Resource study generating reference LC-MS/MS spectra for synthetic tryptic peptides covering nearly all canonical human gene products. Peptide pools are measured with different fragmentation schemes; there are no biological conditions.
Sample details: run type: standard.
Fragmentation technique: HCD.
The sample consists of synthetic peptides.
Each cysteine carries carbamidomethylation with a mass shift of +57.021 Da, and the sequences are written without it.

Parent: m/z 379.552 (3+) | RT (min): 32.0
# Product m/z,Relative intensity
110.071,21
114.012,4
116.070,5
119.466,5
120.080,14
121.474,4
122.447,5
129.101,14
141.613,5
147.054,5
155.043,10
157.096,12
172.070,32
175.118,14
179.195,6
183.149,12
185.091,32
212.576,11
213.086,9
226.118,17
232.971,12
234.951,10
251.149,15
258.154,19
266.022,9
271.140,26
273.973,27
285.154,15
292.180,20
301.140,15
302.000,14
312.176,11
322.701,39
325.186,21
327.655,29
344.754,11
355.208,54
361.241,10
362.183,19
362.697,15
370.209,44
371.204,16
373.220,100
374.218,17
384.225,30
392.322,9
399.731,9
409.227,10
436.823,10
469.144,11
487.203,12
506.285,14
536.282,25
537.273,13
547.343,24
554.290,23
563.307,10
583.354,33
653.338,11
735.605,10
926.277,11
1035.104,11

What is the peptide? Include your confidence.
GNVVPSPLPTR [0.99]

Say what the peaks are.
y3 at 373.22, y3-H2O at 355.21, b4 at 370.21, y5 at 583.35, internal PS at 185.09, b2 at 172.07, y7++ at 384.23, b3 at 271.14, b6-H2O at 536.28, b6 at 554.29, y5++ at 292.18, y2-H2O at 258.15, y1 at 175.12, b6-NH3 at 537.27, internal PS-CO at 157.10, b2-NH3 at 155.04

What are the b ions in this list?
b2, b3, b4 and b6.

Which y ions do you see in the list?
y1, y3, y5 and y7.

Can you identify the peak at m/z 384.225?
At m/z 384.225 the ion is y7++, which denotes the last 7 residues (PSPLPTR), charge 2+.